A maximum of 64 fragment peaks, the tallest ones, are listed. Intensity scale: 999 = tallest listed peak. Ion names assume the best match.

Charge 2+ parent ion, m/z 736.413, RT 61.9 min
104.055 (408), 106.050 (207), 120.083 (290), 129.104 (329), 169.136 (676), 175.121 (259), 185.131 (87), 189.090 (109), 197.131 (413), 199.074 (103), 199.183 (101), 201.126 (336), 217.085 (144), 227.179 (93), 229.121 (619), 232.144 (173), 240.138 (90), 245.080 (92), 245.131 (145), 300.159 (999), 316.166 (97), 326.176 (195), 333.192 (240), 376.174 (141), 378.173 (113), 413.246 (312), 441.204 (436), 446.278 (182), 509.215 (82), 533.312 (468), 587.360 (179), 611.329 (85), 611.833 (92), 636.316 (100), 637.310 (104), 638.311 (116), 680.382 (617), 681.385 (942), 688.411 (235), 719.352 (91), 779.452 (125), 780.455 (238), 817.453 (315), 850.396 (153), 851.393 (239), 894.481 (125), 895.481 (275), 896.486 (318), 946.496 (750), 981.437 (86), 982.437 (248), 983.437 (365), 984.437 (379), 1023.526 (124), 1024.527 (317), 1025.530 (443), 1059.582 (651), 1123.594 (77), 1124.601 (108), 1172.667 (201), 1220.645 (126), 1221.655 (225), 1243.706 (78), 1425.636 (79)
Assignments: 175.121: y1; 587.360: y5; 688.411: y6; 817.453: y7; 946.496: y8; 1059.582: y9; 1172.667: y10; 1243.706: y11; 229.121: b2; 300.159: b3; 413.246: b4; 201.126: a2
Shortlist: {"DLALLEETGELIR": 0.99}
PTMs: none
Molecular formula: C64H110N16O23
Explained intensity: 30%
Backbone bonds with an ion: 8 of 12
From protein: DeoR/GlpR family DNA-binding transcription regulator (CKN69_07605, A0A2R7ZZK6)
Observed mass: 1470.811 Da
Order not shown by the fragments: D1-L2, G9-I12

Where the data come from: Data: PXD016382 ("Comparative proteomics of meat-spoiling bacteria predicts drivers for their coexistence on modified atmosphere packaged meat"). Recorded for this sample: material: bacterial cells; medium: meat simulation medium; time: exponential growth phase. Digest: trypsin. For these measurements the instrument was Q Exactive HF-X and fragmentation was done by HCD.